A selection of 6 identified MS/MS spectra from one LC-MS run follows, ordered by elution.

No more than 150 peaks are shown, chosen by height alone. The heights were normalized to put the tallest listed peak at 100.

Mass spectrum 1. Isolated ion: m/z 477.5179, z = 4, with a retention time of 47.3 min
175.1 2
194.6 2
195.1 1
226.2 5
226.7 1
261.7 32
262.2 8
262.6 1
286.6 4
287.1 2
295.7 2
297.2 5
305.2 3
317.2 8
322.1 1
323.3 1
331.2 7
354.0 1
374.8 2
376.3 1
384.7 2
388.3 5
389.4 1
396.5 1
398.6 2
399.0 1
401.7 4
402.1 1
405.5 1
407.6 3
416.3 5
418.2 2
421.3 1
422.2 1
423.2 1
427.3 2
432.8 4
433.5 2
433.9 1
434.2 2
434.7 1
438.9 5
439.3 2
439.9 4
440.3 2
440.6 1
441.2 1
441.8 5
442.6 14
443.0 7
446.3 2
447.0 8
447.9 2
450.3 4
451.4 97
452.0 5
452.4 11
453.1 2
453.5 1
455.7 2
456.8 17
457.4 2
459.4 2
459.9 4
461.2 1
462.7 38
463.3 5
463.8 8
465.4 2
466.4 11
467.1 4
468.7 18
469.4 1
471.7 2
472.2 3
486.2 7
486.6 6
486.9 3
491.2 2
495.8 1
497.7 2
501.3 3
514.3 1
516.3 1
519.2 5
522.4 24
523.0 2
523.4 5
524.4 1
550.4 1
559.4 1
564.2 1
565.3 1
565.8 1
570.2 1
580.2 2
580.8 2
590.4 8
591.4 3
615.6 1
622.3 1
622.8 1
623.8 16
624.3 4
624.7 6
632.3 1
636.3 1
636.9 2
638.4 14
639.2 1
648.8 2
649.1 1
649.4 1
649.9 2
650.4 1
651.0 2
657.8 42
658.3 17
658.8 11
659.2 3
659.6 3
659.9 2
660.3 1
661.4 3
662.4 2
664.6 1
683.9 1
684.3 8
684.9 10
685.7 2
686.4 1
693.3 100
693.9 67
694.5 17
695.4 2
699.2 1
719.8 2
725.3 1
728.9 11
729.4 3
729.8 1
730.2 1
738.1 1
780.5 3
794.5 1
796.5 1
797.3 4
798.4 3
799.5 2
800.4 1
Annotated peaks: y1 +K[TMTpro] at 451.4; y2 +A at 522.4; y2^2 at 261.7; y10^2 at 623.8; b2 +[TMTpro]-LT at 519.2; b3 +A at 590.4; b4 +A at 661.4; b11^2 at 657.8; b12^2 +A at 693.3; b13^2 +A at 728.9; b3 iso1 at 591.4
Candidate: [TMTpro]-LTAASDEHGGAAAK[TMTpro] - 99%
Modifications: a TMTpro tag on the N-terminus and a TMTpro tag on K14
Explained intensity: 38%
Backbone bonds with an ion: 6 of 13
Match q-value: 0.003
Protein's organism: Streptomyces formicae

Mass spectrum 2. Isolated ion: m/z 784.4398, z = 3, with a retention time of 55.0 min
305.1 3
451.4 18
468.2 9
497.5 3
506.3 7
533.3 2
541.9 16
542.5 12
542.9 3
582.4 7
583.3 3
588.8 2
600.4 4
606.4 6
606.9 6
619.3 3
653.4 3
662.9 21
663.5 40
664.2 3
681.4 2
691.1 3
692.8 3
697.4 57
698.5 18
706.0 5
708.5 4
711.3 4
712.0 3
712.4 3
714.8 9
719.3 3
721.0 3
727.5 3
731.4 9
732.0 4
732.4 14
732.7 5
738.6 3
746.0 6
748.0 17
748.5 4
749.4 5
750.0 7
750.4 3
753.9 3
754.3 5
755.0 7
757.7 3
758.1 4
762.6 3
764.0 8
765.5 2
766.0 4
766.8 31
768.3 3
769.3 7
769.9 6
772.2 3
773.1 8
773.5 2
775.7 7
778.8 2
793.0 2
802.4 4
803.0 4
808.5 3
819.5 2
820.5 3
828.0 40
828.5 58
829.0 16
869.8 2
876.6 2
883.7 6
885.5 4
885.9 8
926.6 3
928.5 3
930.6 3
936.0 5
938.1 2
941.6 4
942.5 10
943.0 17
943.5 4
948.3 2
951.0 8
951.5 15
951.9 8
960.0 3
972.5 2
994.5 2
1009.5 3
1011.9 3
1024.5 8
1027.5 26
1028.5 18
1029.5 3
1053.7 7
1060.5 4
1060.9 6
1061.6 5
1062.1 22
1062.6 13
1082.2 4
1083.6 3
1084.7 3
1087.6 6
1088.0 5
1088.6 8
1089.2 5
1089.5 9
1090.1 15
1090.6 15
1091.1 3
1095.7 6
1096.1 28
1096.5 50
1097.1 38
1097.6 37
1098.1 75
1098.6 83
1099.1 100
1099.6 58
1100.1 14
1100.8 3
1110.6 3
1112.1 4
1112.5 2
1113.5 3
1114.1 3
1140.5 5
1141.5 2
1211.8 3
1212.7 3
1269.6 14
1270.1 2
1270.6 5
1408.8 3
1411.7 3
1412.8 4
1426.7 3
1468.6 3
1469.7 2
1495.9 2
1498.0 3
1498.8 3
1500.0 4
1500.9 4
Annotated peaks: y1 +K[TMTpro] at 451.4; y2 +K[TMTpro] at 883.7; y4^2 +AQ at 541.9; y5 +E at 1211.8; y6^2 +I at 662.9; y10^2 at 828.5; y11^2 +N[Deamidated] at 885.9; b1 +[TMTpro]-Y at 468.2; b2 +N at 582.4; b3 +N[Deamidated] at 697.4; b4 +A at 768.3; b7 +SGD at 1027.5; b8 +I at 1140.5; b9 +E at 1269.6; b12^2 +AQK[TMTpro] at 951.5; b2 iso1 at 583.3; b3 iso1 at 698.5; b7 iso1 at 1028.5; b8 iso1 at 1141.5; y5 iso1 at 1212.7
Candidate: [TMTpro]-YNN[Deamidated]ASGDIEAQK[TMTpro]K[TMTpro] - 98%
Modifications: a TMTpro tag on the N-terminus, deamidation on N3, a TMTpro tag on K12 and a TMTpro tag on K13
Explained intensity: 21%
Backbone bonds with an ion: 9 of 12
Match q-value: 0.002
Protein's organism: Streptomyces formicae

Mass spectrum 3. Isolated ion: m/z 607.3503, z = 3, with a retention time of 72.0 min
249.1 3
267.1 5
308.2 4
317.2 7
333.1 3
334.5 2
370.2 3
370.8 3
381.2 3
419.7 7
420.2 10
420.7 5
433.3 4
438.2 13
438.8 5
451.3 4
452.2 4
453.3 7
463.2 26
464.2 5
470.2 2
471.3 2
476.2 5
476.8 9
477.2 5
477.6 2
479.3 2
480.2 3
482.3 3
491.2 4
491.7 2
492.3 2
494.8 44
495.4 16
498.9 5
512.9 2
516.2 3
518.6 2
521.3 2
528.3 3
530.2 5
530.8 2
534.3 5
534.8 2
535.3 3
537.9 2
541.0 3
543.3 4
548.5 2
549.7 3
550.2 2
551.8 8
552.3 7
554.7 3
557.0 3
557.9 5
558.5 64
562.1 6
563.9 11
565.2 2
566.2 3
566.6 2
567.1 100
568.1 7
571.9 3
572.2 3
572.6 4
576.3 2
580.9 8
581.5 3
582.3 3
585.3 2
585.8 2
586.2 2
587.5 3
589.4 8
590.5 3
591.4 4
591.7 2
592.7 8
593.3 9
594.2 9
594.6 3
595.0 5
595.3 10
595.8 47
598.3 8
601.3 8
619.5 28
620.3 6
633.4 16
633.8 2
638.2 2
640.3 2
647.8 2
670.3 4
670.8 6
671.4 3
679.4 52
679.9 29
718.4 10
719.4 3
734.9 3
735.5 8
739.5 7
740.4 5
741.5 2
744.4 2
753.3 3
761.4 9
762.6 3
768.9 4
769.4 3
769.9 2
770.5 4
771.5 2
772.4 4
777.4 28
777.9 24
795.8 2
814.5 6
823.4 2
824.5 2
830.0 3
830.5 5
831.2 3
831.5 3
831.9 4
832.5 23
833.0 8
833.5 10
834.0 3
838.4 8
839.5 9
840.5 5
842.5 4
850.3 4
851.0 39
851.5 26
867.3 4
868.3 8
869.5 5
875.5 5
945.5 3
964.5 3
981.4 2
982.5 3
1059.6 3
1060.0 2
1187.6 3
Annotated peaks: y2 +FT at 267.1; y4 +PV at 463.2; y5 +R at 619.5; y6 +V at 718.4; y7 +N at 832.5; y8 +L at 945.5; y9 +N at 1059.6; y10 +Q at 1187.6; b1 +[TMTpro]-Q at 433.3; b2 +T at 534.3; b3 +V at 633.4; b4 +Q at 761.4; b5 +N at 875.5; b5^2 at 438.2; b6^2 +L at 494.8; b9^2 +NVR at 679.4; b11^2 +PV at 777.4; b12^2 +F at 851.0; y4 iso1 at 464.2; y5 iso1 at 620.3; y6 iso1 at 719.4; b4 iso1 at 762.6
Candidate: [TMTpro]-QTVQNLNVRPVFT - 99%
Modifications: a TMTpro tag on the N-terminus
Explained intensity: 29%
Backbone bonds with an ion: 11 of 12
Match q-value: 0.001
Protein's organism: Streptomyces formicae

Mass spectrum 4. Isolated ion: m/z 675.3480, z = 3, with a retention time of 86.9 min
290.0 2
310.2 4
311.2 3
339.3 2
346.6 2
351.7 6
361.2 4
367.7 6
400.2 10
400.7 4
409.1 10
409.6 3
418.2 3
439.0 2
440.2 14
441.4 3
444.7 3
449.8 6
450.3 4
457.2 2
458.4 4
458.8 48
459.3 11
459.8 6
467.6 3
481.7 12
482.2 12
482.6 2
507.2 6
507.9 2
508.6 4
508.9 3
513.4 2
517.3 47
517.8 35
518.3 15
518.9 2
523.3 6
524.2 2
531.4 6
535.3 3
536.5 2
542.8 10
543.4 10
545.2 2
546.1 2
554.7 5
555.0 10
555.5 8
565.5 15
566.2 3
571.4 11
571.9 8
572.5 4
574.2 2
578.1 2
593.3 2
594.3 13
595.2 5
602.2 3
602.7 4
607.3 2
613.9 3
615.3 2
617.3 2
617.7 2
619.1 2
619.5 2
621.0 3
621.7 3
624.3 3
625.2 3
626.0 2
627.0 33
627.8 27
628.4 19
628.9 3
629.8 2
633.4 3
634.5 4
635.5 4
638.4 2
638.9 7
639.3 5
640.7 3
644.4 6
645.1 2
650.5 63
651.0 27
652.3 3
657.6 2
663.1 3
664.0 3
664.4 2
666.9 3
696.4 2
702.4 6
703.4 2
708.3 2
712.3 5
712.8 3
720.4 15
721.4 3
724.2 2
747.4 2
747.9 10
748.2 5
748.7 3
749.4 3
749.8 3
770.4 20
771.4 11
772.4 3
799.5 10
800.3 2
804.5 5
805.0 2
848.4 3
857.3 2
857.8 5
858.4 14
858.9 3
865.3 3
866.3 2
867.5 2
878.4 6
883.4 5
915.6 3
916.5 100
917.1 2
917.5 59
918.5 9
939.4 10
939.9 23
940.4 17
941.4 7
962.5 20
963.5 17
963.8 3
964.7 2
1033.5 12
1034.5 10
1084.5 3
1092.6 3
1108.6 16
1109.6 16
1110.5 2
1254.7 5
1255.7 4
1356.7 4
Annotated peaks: y3 +YAG at 310.2; y4 +F at 457.2; y7 +TPD at 770.4; y8 +I at 883.4; y9 +G at 940.4; y11 +PA at 1108.6; b3 +[TMTpro]-VDN at 633.4; b4 +S at 720.4; b6 +PV at 916.5; b6^2 at 458.8; b8 +PA at 1084.5; b8^2 at 542.8; b9^2 +G at 571.4; b10 +I at 1254.7; b14^2 at 858.4; b15^2 +Y at 939.9; b3-18 at 615.3; b4-18 at 702.4; b5-18 at 799.5; b4 iso1 at 721.4; y7 iso1 at 771.4; b5-18 iso1 at 800.3; y9 iso1 at 941.4; b10 iso1 at 1255.7
Candidate: [TMTpro]-VDNSPVPAGITPDFYAG - 90%
Modifications: a TMTpro tag on the N-terminus
Explained intensity: 28%
Backbone bonds with an ion: 9 of 16
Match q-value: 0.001
Protein's organism: Streptomyces formicae

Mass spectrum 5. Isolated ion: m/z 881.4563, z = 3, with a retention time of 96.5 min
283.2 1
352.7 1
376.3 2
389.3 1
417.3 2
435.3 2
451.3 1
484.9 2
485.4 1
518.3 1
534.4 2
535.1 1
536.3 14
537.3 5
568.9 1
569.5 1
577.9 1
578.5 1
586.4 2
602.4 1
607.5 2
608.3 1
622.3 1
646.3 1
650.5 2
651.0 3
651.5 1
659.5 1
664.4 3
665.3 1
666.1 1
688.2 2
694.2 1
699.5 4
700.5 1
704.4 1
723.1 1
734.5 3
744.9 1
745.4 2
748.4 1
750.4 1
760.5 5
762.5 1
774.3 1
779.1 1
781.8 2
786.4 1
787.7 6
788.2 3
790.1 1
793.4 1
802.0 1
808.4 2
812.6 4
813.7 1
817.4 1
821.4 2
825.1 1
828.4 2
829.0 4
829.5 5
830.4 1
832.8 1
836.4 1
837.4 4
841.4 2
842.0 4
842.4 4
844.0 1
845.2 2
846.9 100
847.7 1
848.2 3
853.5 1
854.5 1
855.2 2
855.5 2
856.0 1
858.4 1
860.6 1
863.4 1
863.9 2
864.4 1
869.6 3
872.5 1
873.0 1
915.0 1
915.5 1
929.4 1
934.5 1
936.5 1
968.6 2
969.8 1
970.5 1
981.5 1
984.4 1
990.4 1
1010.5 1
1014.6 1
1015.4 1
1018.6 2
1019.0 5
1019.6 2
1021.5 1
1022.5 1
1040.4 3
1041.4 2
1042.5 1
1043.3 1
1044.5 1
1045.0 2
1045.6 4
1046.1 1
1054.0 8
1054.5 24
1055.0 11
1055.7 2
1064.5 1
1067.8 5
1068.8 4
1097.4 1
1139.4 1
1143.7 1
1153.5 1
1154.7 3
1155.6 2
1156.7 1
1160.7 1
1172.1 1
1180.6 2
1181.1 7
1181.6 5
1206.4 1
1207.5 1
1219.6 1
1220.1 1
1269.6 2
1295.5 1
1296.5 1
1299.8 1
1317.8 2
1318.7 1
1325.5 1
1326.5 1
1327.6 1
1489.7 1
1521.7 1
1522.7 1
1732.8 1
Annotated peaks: y5 at 536.3; y7 +GA at 664.4; b3 +[TMTpro]-API at 586.4; b4 +L at 699.5; b5 +I at 812.6; b6 +G at 869.6; b7 +V at 968.6; b7^2 at 484.9; b8 +V at 1067.8; b9 +S at 1154.7; b12^2 +YGD at 745.4; b18^2 at 1018.6; b19^2 +A at 1054.5; y17-18^2 at 829.0; y5 iso1 at 537.3; y7 iso1 at 665.3; b4 iso1 at 700.5; b5 iso1 at 813.7; b7 iso1 at 969.8; b8 iso1 at 1068.8; b9 iso1 at 1155.6
Candidate: [TMTpro]-APILIGVVSYGDGC[Carbamidomethyl]GSQGAPGVYT - 90%
Modifications: a TMTpro tag on the N-terminus and carbamidomethylation on C14
Explained intensity: 23%
Backbone bonds with an ion: 11 of 23
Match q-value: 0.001
Protein's organism: Streptomyces formicae

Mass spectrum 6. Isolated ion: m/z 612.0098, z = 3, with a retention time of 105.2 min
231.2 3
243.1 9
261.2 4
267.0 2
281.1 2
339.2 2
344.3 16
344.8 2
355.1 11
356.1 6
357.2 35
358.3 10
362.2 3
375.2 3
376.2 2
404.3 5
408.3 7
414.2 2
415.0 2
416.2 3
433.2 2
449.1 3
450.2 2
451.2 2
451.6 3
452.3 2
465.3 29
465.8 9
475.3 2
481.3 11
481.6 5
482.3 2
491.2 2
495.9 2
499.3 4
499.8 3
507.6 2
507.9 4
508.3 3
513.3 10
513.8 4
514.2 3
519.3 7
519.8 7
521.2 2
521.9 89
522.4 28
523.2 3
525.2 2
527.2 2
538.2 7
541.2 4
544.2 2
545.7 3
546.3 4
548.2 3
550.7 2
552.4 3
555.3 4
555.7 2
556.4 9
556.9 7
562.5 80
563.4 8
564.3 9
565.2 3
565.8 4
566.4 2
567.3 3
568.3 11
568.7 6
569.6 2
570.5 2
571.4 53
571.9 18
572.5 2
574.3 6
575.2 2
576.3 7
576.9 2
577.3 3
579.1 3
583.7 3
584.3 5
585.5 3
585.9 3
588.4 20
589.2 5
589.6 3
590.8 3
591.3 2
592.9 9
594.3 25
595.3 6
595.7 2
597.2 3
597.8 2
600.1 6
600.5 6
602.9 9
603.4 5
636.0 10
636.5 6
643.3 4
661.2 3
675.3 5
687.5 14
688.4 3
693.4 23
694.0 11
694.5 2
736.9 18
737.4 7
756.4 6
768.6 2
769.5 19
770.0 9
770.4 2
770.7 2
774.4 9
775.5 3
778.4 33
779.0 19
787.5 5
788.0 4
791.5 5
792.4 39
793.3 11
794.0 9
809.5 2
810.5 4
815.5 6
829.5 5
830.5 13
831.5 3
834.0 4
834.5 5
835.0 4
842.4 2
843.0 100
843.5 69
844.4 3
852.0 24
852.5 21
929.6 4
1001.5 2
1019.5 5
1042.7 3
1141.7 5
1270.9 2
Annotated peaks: y2 +EL at 261.2; y3 +T at 362.2; y5 +DS at 564.3; y6 +E at 693.4; y7 +V at 792.4; y9 +NL at 1019.5; b1 +[TMTpro]-V at 404.3; b3 +AL at 588.4; b4 +V at 687.5; b5 +Q at 815.5; b6 +N at 929.6; b7 +L at 1042.7; b7^2 at 521.9; b8 +V at 1141.7; b8^2 at 571.4; b9 +E at 1270.9; b9^2 at 636.0; b11^2 +DS at 736.9; b13^2 +TE at 852.0; y2-18 at 243.1; y7-18 at 774.4; b8-18^2 at 562.5; b12-18^2 at 778.4; b13-18^2 at 843.0; y3-18 or b4^2 at 344.3; y5 iso1 at 565.2; b4 iso1 at 688.4; y7-18 iso1 at 775.5; y7 iso1 at 793.3
Candidate: [TMTpro]-VALVQNLVEDSTEL - 90%
Modifications: a TMTpro tag on the N-terminus
Explained intensity: 45%
Backbone bonds with an ion: 11 of 13
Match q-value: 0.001
Protein's organism: Streptomyces formicae

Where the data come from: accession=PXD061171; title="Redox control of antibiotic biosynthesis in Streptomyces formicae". The sample analysed here came from Streptomyces formicae. The sample: material: whole-cell biomass; medium: SFM agar; time: 5 days growth. Protease for the digest: trypsin. Fragment spectra were generated by CID and measured on Orbitrap Eclipse. MS2 resolution: low (0.5 m/z tolerance).